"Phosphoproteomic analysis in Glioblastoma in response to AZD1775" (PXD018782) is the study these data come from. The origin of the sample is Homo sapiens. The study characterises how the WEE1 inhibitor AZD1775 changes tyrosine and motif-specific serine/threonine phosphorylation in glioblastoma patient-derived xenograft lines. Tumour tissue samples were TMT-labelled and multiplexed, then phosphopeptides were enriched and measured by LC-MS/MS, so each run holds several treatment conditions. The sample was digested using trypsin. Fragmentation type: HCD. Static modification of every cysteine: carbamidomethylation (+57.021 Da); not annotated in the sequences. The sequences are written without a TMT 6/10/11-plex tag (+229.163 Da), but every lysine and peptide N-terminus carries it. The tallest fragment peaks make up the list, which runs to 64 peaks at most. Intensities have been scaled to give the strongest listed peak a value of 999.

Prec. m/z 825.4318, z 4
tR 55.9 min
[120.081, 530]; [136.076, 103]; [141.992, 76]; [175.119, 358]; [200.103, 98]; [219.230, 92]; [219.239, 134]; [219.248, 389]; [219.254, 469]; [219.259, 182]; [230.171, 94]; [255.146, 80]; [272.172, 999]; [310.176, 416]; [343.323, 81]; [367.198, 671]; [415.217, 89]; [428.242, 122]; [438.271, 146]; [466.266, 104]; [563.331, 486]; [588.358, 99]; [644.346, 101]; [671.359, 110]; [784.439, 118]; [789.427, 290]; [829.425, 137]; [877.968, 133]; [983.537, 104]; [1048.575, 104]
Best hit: ASEPGLAQLLVDQIYENAMIAAGLVDDPR (60%); or PASEGNPSDDPEPLPAHRQALGERLYPR (5%); or something else (35%)
Annotation (first sequence): Imm-Y = 136.076 | y1 = 175.119 | int(AAG) = 200.103 | tag ion = 230.171 | y2-NH3 = 255.146 | y2 = 272.172 | b5 = 671.359 | b6 = 784.439 | b8 = 983.537